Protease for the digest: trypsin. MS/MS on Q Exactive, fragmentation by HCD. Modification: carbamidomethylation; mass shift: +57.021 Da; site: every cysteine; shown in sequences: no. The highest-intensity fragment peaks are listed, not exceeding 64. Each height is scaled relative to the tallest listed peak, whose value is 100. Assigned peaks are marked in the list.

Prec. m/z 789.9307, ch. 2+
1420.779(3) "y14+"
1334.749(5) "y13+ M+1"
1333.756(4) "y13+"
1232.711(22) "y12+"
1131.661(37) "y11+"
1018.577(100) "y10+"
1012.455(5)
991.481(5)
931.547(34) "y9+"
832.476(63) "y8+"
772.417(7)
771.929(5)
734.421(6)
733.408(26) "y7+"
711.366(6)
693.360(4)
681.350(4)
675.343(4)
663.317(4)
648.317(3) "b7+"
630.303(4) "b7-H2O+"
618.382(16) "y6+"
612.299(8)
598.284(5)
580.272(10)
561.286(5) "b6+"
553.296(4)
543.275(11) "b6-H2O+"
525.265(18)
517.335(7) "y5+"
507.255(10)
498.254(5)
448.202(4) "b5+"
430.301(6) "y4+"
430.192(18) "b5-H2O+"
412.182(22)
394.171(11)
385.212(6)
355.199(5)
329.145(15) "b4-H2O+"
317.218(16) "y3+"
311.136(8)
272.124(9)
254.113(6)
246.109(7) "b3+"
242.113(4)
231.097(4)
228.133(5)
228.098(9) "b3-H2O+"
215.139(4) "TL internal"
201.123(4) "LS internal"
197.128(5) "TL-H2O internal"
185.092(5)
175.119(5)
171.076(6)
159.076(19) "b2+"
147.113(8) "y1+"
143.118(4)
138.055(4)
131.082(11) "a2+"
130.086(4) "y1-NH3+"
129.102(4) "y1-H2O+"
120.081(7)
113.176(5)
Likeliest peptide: SASTTLSVVDTSIGIK - very high
Error: -2.8 ppm